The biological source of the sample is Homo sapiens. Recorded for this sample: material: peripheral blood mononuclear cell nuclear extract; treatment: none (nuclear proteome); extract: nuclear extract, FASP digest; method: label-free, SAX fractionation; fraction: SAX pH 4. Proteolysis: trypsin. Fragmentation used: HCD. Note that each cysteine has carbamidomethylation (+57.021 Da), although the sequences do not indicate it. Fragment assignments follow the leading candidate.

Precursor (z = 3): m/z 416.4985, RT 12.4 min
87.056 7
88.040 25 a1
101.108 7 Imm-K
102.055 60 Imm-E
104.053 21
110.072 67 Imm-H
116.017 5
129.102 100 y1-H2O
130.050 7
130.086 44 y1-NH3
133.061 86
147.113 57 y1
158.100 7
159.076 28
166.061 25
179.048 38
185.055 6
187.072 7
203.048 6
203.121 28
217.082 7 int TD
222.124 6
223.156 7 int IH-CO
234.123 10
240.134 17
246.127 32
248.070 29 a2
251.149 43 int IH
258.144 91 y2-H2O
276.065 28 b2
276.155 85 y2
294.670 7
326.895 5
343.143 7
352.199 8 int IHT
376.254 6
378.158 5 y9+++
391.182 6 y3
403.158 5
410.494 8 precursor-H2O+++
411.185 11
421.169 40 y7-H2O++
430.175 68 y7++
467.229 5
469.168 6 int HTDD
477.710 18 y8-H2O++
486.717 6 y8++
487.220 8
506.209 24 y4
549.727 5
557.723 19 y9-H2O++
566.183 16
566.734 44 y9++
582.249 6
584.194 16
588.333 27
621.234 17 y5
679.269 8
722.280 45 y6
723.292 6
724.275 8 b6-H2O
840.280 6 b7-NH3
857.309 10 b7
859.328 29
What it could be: {"N(deam)CIHTDDDEK": "99%"}
PTMs: deamidation on N1; Elemental formula: C48H74N14O23S; Monoisotopic mass: 1246.4772 Da; Explained intensity: 66%; Source protein: Sulfide:quinone oxidoreductase, mitochondrial (SQOR, Q9Y6N5); Position in protein: 126-135; Protein's organism: Homo sapiens; Observed mass: 1246.474 Da; Residues the ladder does not order: none